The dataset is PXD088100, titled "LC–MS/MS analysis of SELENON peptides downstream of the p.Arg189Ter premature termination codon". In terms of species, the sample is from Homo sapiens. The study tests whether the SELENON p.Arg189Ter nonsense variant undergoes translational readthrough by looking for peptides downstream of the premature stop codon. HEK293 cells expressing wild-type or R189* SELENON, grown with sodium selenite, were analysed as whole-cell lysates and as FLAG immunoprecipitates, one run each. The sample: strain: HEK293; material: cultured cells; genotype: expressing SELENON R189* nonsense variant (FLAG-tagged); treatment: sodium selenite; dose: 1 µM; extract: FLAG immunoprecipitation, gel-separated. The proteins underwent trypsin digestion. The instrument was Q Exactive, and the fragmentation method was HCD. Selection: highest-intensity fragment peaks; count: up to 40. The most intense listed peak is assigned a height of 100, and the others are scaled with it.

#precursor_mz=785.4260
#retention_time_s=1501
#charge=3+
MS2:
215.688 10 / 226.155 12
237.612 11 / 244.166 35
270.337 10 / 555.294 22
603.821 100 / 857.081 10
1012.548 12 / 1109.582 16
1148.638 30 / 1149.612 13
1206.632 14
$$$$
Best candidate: KPPLAAALGEAEPPGPVDATDLPK [60%]
Measured neutral mass: 2353.256 Da
Ion assignments:
226.155	b2
244.166	y2
555.294	y11(2+)
603.821	y12(2+)
1109.582	y11
1148.638	b12
1206.632	y12